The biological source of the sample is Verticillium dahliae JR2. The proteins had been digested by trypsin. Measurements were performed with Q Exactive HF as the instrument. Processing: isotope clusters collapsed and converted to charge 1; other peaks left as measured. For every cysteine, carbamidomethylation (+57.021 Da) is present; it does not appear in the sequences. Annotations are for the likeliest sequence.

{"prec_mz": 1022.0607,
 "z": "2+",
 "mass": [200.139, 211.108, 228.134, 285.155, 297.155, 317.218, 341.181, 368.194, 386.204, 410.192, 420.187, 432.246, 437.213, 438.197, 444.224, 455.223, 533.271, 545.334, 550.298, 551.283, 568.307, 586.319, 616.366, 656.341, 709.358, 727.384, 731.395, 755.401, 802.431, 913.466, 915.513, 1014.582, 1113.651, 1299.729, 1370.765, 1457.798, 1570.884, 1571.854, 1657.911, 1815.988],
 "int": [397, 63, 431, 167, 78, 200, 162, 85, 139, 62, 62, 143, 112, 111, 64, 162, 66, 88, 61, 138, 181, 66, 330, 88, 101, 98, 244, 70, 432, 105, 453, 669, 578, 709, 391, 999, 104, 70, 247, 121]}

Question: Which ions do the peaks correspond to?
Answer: 317.218 is y3 +GIK; 432.246 is y4 +D; 545.334 is y5 +L; 616.366 is y6 +A; 731.395 is y7 +D; 802.431 is y8 +A; 915.513 is y9 +L; 1014.582 is y10 +V; 1113.651 is y11 +V; 1299.729 is y12 +W; 1370.765 is y13 +A; 1457.798 is y14 +S; 1570.884 is y15 +I; 1657.911 is y16 +S; 1815.988 is y18 +GT; 228.134 is b2 +NL; 285.155 is b3 +G; 386.204 is b4 +T; 586.319 is b6 +SI; 211.108 is b2-NH3; 368.194 is b4-H2O; 455.223 is b5-H2O; 568.307 is b6-H2O; 200.139 is a2; 444.224 is internal SAWV

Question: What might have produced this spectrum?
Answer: NLGTSISAWVVLADALDGIK
Estimated probability: 99%

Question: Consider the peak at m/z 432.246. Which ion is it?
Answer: The m/z 432.246 peak is y4, meaning the last 4 residues (DGIK), charge 1+.

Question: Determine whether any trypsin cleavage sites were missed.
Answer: The peptide contains none.

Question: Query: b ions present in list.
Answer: b2, b3, b4 and b6.